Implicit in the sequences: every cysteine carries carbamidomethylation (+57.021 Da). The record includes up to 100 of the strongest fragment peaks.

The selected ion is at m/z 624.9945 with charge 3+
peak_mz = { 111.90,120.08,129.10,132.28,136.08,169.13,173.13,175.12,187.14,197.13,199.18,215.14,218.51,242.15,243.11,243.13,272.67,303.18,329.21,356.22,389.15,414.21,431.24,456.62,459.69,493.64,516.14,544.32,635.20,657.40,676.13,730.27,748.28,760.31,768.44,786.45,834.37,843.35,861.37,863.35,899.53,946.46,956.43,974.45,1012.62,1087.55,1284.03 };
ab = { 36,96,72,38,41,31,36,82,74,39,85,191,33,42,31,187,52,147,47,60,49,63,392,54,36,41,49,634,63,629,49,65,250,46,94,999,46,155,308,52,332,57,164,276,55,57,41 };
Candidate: LTEECDLLIEIIQQR (99%)
Modified residues: only the fixed ones
Chemical formula: C80H137N21O28S
Monoisotopic mass: 1871.9663 Da
Precursor mass error: -2.4 ppm
Bond coverage: 10 of 14
Organism: Homo sapiens
Stretches of unproven order: L1-T2, E3-D6
Assignments: 175.12 -> y1, 187.14 -> a2, 197.13 -> b2-18, 215.14 -> b2, 242.15 -> internal-IQ, 243.13 -> internal-IE, 272.67 -> y4(2+), 303.18 -> y2, 329.21 -> y5(2+), 356.22 -> internal-LIE, 389.15 -> internal-CDL, 414.21 -> y3-17, 431.24 -> y3, 544.32 -> y4, 657.40 -> y5, 730.27 -> b6-18, 748.28 -> b6, 768.44 -> y6-18, 786.45 -> y6, 843.35 -> b7-18, 861.37 -> b7, 899.53 -> y7, 946.46 -> a8, 956.43 -> b8-18, 974.45 -> b8, 1012.62 -> y8, 1087.55 -> b9

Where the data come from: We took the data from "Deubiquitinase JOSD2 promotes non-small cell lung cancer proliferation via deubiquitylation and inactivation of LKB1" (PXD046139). Organism(s): Homo sapiens. Recorded for this sample: material: cell lysate affinity pull-down. The peptides come from proteins digested with trypsin. Setup: Q Exactive Plus, HCD.